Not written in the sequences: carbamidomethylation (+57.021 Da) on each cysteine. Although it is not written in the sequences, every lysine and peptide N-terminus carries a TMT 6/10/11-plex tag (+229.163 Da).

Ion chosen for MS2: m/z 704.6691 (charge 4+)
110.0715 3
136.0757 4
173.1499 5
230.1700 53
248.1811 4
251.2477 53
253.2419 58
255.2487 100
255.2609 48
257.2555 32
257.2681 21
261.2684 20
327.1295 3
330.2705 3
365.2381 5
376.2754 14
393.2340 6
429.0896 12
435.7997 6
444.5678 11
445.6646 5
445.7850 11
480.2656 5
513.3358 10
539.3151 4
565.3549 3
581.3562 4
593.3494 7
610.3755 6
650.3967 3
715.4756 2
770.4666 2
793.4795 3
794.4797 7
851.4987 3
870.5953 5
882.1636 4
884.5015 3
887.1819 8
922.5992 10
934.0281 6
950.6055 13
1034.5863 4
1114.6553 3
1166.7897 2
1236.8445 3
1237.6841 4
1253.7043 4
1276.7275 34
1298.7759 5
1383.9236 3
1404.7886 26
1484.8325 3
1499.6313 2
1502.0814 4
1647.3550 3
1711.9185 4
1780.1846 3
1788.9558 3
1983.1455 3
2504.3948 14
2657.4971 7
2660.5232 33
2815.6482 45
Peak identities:
* 376.2754 = y(1) +K
* 513.3358 = y(2) +H
* 870.5953 = y(3) +K
* 435.7997 = y(3)++
* 1114.6553 = y(5) +ED
* 1298.7759 = y(7) +LA
* 770.4666 = y(9)++ +QI
* 393.2340 = b(1) +Y
* 480.2656 = b(2) +S
* 593.3494 = b(3) +L
* 950.6055 = b(4) +K
* 581.3562 = b(6)++ +PN
* 1276.7275 = b(7) +D
* 1404.7886 = b(8) +Q
* 851.4987 = b(11)++ +ILA
* 365.2381 = a(1)
* 565.3549 = a(3)
* 2815.6482 = p
* 110.0715 = Imm-H
* 136.0757 = Imm-Y
* 230.1700 = whole tag
Peptide call: YSLKPNDQILAEDKHK
Probability correct: 99%
Precursor error: +2.1 ppm | Intensity explained: 32% | Bond coverage: 12 of 15 | Order not fixed by the main ion series: P5-N6, L10-A11, E12-D13

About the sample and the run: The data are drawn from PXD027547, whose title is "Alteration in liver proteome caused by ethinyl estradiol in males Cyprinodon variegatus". Sample species: Cyprinodon variegatus. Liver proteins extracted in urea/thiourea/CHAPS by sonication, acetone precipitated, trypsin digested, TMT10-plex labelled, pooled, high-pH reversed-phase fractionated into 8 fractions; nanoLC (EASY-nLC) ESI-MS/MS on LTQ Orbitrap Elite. The sample: run type: fraction series; material: liver; sex: male; TMT mix: 5 ethinyl estradiol 100 ng/L pools and 5 solvent control (DMSO) pools; time: 7 days exposure. The digesting enzyme was trypsin. Mass spectrometer: LTQ Orbitrap Elite.